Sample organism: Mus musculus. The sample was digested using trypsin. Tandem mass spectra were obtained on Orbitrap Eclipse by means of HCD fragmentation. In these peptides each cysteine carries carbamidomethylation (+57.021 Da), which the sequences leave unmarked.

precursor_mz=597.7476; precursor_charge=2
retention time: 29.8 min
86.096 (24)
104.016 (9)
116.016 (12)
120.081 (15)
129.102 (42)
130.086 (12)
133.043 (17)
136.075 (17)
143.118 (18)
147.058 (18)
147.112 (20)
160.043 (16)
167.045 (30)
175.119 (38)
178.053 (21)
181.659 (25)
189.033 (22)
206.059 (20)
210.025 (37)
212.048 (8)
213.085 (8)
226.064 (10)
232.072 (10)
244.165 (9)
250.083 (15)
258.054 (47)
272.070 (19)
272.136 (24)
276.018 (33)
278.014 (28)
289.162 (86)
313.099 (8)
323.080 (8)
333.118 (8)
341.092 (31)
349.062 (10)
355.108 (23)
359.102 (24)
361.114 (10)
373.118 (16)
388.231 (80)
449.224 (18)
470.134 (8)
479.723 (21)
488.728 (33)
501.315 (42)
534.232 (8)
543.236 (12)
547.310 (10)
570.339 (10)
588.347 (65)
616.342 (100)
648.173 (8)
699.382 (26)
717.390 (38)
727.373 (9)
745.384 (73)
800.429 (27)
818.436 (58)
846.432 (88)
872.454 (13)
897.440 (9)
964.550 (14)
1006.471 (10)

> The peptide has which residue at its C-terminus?
Residue: arginine (R).

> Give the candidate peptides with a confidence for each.
[Formyl]-CCTKPESER
Estimated confidence: fairly high

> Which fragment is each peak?
  133.043 immonium C(cam)
  175.119 y1
  189.033 b1
  349.062 b2
  727.373 y6-H2O
  745.384 y6
  846.432 y7
  1006.471 y8